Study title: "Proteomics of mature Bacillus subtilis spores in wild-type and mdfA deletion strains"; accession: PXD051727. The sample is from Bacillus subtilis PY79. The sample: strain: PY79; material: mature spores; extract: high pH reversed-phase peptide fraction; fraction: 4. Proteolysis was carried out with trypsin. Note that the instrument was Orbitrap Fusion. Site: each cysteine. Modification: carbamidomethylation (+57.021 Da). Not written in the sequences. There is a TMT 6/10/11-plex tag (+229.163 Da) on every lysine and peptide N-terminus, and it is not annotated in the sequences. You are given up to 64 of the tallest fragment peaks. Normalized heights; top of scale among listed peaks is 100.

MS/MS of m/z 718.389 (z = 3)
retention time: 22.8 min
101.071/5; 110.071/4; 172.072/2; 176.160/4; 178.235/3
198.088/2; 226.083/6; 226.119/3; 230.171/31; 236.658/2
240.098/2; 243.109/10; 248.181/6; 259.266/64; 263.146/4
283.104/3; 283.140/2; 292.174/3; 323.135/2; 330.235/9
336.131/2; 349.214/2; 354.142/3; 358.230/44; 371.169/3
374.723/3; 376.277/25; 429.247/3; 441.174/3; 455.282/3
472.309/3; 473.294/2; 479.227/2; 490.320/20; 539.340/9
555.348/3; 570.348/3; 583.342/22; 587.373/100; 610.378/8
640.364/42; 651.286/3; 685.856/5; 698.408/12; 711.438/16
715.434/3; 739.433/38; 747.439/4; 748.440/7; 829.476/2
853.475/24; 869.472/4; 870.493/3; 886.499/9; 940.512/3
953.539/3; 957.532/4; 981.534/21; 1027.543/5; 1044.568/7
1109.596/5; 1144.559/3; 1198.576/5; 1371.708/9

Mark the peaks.
101.071 → imm Q
172.072 → internal-GN
226.119 → internal-PQ
230.171 → whole tag
243.109 → internal-NQ
283.140 → internal-PQG
330.235 → a1
358.230 → b1
371.169 → internal-NQQ
376.277 → y1
455.282 → b2
472.309 → y2-H2O
473.294 → y2-NH3
490.320 → y2
555.348 → a3
570.348 → y3-NH3
583.342 → b3
587.373 → y3
640.364 → b4
698.408 → y4-NH3
711.438 → a5
715.434 → y4
739.433 → b5
829.476 → y5
853.475 → b6
869.472 → y6-NH3
886.499 → y6
940.512 → y7-NH3
953.539 → a7
957.532 → y7
981.534 → b7
1027.543 → y8-NH3
1044.568 → y8
1109.596 → b8

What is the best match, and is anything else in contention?
QPQGVNQQSAGNQPNK
Probability: 99%

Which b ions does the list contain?
b1, b2, b3, b4, b5, b6, b7 and b8.

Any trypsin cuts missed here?
There are none.

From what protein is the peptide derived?
Translation initiation factor IF-2 (infB, P17889), residues 70 to 85.

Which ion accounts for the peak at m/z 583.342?
The m/z 583.342 peak is b3, meaning the first 3 residues (QPQ), charge 1+.